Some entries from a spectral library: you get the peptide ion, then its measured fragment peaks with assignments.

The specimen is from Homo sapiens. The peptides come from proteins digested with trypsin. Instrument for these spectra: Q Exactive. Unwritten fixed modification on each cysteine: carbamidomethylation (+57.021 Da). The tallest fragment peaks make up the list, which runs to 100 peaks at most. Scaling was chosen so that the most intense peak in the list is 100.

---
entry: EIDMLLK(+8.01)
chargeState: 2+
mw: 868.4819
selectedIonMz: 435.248
msms:
- [758.280, 2]
- [636.566, 2]
- [633.031, 2]
- [627.361, 13, "y5"]
- [512.336, 10, "y4"]
- [473.242, 2, "internal IDML"]
- [395.192, 11]
- [381.294, 19, "y3"]
- [361.155, 2]
- [360.158, 18, "internal IDM"]
- [346.928, 2]
- [340.151, 13, "b3-18"]
- [268.211, 33, "y2"]
- [267.211, 3]
- [250.199, 7, "y2-18"]
- [248.075, 2]
- [247.075, 32, "internal DM"]
- [245.131, 6, "internal ML"]
- [245.105, 2]
- [225.123, 14, "b2-18"]
- [223.087, 5]
- [219.080, 12, "internal DM-28"]
- [217.139, 3, "internal ML-28"]
- [216.140, 2]
- [215.139, 30, "a2"]
- [210.024, 2]
- [199.181, 6]
- [197.128, 100]
- [185.373, 2]
- [178.054, 3]
- [171.076, 5]
- [170.118, 4]
- [169.134, 6]
- [167.093, 2]
- [164.090, 3]
- [155.127, 60, "y1"]
- [154.122, 2]
- [137.116, 27, "y1-18"]
- [137.103, 30]
- [136.101, 2]
- [129.066, 29]
- [120.081, 10]
- [110.071, 4]
- [104.053, 19, "imm M"]
- [102.055, 14, "a1"]
- [101.071, 3]
- [98.984, 5]
- [94.101, 2]
- [90.095, 24]
- [89.197, 2]
- [89.060, 3]
- [88.039, 7, "imm D"]
- [86.096, 85, "imm L/I"]
- [85.030, 2]
- [84.044, 24, "imm E-18"]
- [72.081, 13]
- [70.918, 2]
- [70.065, 6]
- [69.070, 4]
Certainty: almost certain, 99%

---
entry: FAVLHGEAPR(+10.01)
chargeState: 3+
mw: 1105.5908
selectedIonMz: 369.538
msms:
- [789.425, 2, "y7"]
- [676.341, 8, "y6"]
- [539.282, 21, "y5"]
- [538.279, 2]
- [482.259, 2, "y4"]
- [480.270, 2, "y9(2+)"]
- [444.751, 1, "y8(2+)"]
- [395.217, 3, "y7(2+)"]
- [395.168, 1, "internal HGEA"]
- [377.697, 3, "b7(2+)"]
- [353.218, 5, "y3"]
- [338.674, 24, "y6(2+)"]
- [338.173, 1]
- [329.669, 1, "y6-18(2+)"]
- [293.063, 15]
- [282.181, 1, "y2"]
- [264.157, 4]
- [251.151, 4, "internal LH"]
- [251.052, 1]
- [234.124, 2]
- [233.042, 8]
- [223.156, 2, "internal LH-28"]
- [219.113, 3, "b2"]
- [202.054, 8]
- [198.989, 1]
- [195.088, 2, "internal HG"]
- [191.118, 9, "a2"]
- [185.165, 2]
- [185.128, 3, "y1"]
- [171.113, 6, "internal AV"]
- [166.061, 2]
- [160.043, 26]
- [143.118, 7, "internal AV-28"]
- [142.032, 18]
- [138.066, 1]
- [134.027, 4]
- [120.081, 100, "imm F"]
- [118.032, 2]
- [117.001, 1]
- [110.071, 27, "imm H"]
- [103.054, 3]
- [92.017, 7]
- [86.097, 11, "imm L/I"]
Certainty: almost certain, 99%

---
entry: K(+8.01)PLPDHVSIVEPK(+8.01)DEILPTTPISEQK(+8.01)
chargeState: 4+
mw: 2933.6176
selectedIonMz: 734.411
msms:
- [1338.750, 4]
- [1223.689, 54, "b11"]
- [1205.659, 7]
- [1094.645, 19, "b10"]
- [1076.628, 4, "b10-18"]
- [1008.545, 64, "y9"]
- [1007.556, 4]
- [995.579, 12, "b9"]
- [990.542, 13, "y9-18"]
- [972.515, 4]
- [964.542, 14, "b17(2+) isotope"]
- [964.042, 9, "b17(2+)"]
- [955.538, 4, "b17-17(2+)"]
- [950.540, 4]
- [941.534, 4]
- [921.478, 11]
- [911.495, 19, "y8"]
- [908.008, 19, "b16(2+) isotope"]
- [907.505, 15, "b16(2+)"]
- [898.497, 5, "b16-18(2+)"]
- [894.009, 6]
- [893.493, 6]
- [882.492, 5, "b8"]
- [878.449, 4]
- [877.434, 7]
- [859.456, 4]
- [850.964, 14, "b15(2+)"]
- [850.464, 4]
- [819.426, 4]
- [810.445, 24, "y7"]
- [795.462, 10, "b7"]
- [792.434, 6, "y7-18"]
- [786.442, 6, "b14(2+)"]
- [777.438, 9]
- [726.368, 4]
- [709.397, 100, "y6"]
- [708.385, 7]
- [704.408, 34, "internal PK(+8.01)DEIL"]
- [702.360, 6]
- [698.386, 4]
- [696.393, 20, "b6"]
- [691.385, 6, "y6-18"]
- [678.376, 4, "b6-18"]
- [676.413, 9]
- [631.325, 5]
- [612.345, 23, "y5"]
- [607.353, 4]
- [596.346, 7]
- [596.005, 4]
- [591.323, 34, "internal PK(+8.01)DEI"]
- [590.330, 4]
- [573.305, 9]
- [563.329, 11]
- [559.335, 10, "b5"]
- [555.280, 9, "internal PISEQ"]
- [547.829, 9, "b10(2+)"]
- [504.777, 16, "y9(2+)"]
- [499.260, 39, "y4"]
- [498.791, 7]
- [498.288, 5, "b9(2+)"]
- [489.286, 13, "b9-18(2+)"]
- [484.296, 6]
- [478.239, 11, "internal EPK(+8.01)D"]
- [460.227, 7]
- [449.216, 6, "internal PDHV"]
- [444.246, 4]
- [441.749, 19, "b8(2+)"]
- [432.743, 17, "b8-18(2+)"]
- [427.219, 11, "internal PISE"]
- [423.734, 4]
- [412.229, 4, "y3"]
- [405.726, 4, "y7(2+)"]
- [398.236, 10, "b7(2+)"]
- [396.720, 7, "y7-18(2+)"]
- [394.216, 9, "y3-18"]
- [358.160, 9, "internal DEI"]
- [355.202, 26, "y6(2+)"]
- [350.147, 9, "internal PDH"]
- [348.700, 20, "b6(2+)"]
- [347.253, 16, "b3"]
- [345.141, 6, "internal SEQ"]
- [334.703, 7]
- [329.243, 15, "b3-18"]
- [329.149, 4]
- [300.156, 4, "internal PTT"]
- [298.176, 6, "internal PIS"]
- [294.182, 4]
- [283.186, 20, "y2"]
- [282.145, 23, "internal PTT-18"]
- [266.159, 18, "y2-17"]
- [265.176, 10, "y2-18"]
- [264.135, 4]
- [258.109, 4, "internal EQ"]
- [248.149, 7]
- [247.164, 5]
- [245.077, 11, "internal DE"]
- [234.169, 26, "b2"]
- [217.083, 6, "internal SE"]
- [215.140, 6]
- [211.144, 13, "internal PL"]
Certainty: almost certain, 99%

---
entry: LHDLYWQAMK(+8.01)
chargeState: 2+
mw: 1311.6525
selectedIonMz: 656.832
msms:
- [1062.515, 26, "y8"]
- [947.497, 12, "y7"]
- [829.378, 8]
- [828.407, 7, "b6"]
- [815.462, 22]
- [809.440, 5]
- [777.358, 13]
- [671.337, 13, "y5"]
- [642.328, 8, "b5"]
- [614.333, 8, "a5"]
- [600.293, 15, "y9(2+)"]
- [591.290, 7, "y9-18(2+)"]
- [578.257, 7]
- [543.301, 13]
- [497.232, 6]
- [485.267, 6, "y4"]
- [478.207, 7, "internal YWQ"]
- [468.237, 14, "y4-17"]
- [467.254, 7, "y4-18"]
- [457.275, 10]
- [392.182, 18, "internal DLY"]
- [367.177, 7]
- [366.179, 37, "b3"]
- [357.205, 19, "y3"]
- [350.149, 7]
- [348.167, 17, "b3-18"]
- [324.503, 6]
- [322.153, 5]
- [315.146, 14]
- [288.140, 5]
- [286.169, 16, "y2"]
- [285.166, 5]
- [281.088, 7]
- [253.093, 33]
- [251.150, 87, "b2"]
- [245.077, 7]
- [236.041, 16]
- [234.124, 40]
- [234.027, 8]
- [234.006, 10]
- [229.119, 9]
- [228.135, 6]
- [223.156, 35, "a2"]
- [217.082, 6]
- [212.022, 7]
- [210.026, 66]
- [207.113, 8]
- [200.139, 31]
- [194.138, 9]
- [192.015, 7]
- [190.135, 7]
- [185.128, 16]
- [178.134, 23]
- [178.068, 9]
- [178.053, 98]
- [177.113, 6]
- [176.020, 12]
- [166.062, 44]
- [160.043, 25]
- [159.092, 39, "imm W"]
- [157.224, 5]
- [157.134, 9]
- [155.128, 30, "y1"]
- [155.117, 6]
- [150.089, 5]
- [147.113, 5]
- [143.118, 13]
- [143.016, 7]
- [141.174, 6]
- [138.066, 8]
- [137.117, 45, "y1-18"]
- [137.104, 15]
- [136.076, 66, "imm Y"]
- [134.993, 5]
- [130.066, 14]
- [129.102, 9]
- [129.066, 5]
- [123.990, 5]
- [120.662, 5]
- [120.081, 23]
- [115.021, 15]
- [110.071, 100, "imm H"]
- [104.053, 12, "imm M"]
- [103.021, 7]
- [101.071, 8, "imm Q"]
- [92.017, 34]
- [91.055, 6]
Certainty: almost certain, 99%